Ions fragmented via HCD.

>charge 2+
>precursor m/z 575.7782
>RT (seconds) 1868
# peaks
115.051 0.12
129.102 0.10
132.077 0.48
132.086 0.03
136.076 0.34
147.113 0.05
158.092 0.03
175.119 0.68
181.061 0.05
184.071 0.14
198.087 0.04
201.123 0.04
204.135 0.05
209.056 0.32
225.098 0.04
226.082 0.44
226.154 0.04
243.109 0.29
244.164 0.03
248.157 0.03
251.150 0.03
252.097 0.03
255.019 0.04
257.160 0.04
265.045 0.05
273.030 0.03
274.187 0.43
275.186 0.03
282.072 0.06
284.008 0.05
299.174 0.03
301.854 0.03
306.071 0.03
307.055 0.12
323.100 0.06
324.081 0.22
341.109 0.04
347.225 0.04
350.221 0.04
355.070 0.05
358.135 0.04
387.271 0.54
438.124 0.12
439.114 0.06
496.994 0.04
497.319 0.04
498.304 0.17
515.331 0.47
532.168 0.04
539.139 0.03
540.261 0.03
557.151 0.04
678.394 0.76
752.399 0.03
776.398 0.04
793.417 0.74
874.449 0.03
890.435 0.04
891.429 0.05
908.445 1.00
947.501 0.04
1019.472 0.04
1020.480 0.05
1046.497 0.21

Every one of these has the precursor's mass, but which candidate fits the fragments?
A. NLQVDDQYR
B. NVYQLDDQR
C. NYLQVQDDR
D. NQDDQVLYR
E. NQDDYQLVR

Answer E: NQDDYQLVR. Totals of matched b and y ions: 1 for A, 1 for B, 1 for C, 6 for D and 9 for E.

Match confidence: very high
Matched peaks: imm. Y = 136.08 | y(1)-17 = 158.09 | y(1) = 175.12 | b(2)-18 = 225.10 | b(2)-17 = 226.08 | b(2) = 243.11 | y(2)-17 = 257.16 | y(2) = 274.19 | b(3)-17 = 341.11 | b(3) = 358.14 | y(3) = 387.27 | y(4)-18 = 497.32 | y(4)-17 = 498.30 | y(4) = 515.33 | y(5) = 678.39 | y(6)-17 = 776.40 | y(6) = 793.42 | y(7)-18 = 890.44 | y(7) = 908.45 | y(8)-17 = 1019.47